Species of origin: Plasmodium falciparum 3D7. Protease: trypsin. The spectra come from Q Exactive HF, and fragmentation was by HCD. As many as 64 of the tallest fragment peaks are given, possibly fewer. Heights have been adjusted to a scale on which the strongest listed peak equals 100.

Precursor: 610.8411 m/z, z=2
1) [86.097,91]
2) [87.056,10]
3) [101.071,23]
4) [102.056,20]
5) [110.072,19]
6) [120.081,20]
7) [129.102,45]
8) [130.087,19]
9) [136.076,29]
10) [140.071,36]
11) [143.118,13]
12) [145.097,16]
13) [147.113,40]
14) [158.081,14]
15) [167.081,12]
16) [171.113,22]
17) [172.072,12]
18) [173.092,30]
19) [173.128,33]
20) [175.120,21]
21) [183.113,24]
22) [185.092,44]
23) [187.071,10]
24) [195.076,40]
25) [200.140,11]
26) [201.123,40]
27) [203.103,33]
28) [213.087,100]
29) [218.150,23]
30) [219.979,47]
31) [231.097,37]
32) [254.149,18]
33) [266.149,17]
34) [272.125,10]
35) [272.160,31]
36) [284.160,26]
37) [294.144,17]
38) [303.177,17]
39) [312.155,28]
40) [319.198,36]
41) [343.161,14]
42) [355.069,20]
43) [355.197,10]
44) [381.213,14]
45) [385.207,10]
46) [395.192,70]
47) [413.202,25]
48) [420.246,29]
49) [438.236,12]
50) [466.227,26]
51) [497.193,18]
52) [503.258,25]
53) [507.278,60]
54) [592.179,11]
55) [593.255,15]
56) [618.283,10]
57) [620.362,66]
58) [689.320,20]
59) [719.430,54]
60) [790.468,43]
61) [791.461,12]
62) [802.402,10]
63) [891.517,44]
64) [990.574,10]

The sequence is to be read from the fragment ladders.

Since the precursor at m/z 610.8411 has charge 2+, its neutral mass is 1219.668 Da.

The y series is read from the C-terminus and starts from water plus a proton (19.018):
y1 147.113: +128.095 = K
y2 218.150: +71.037 = A
y3 319.198: +101.048 = T
y4 420.246: +101.048 = T
y5 507.278: +87.032 = S
y6 620.362: +113.084 = L/I
y7 719.430: +99.068 = V
y8 790.468: +71.038 = A
y9 891.517: +101.049 = T
Subtracting the last y ion from MH+: 329.16 = a gap, not read here

What the steps support is [329.16 Da]TAVLSTTAK; they leave the rest open. I and L are not distinguished.

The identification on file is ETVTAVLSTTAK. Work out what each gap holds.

ETV accounts for the 329.16 gap (calc. 329.159).
Peptide mass: 1219.666 Da (calculated).

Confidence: 0.99
Peak identities: 86.097: immonium L/I, 102.056: a1, 129.102: y1-H2O, 130.087: y1-NH3, 143.118: int(AV-CO), 145.097: int(TA-CO), 147.113: y1, 171.113: int(AV), 173.092: int(TA), 200.140: y2-H2O, 201.123: y2-NH3, 203.103: a2, 213.087: b2-H2O, 218.150: y2, 231.097: b2, 254.149: int(VTA-H2O), 272.160: int(VTA), 312.155: b3-H2O, 319.198: y3, 413.202: b4-H2O, 420.246: y4, 507.278: y5, 620.362: y6, 719.430: y7, 790.468: y8, 891.517: y9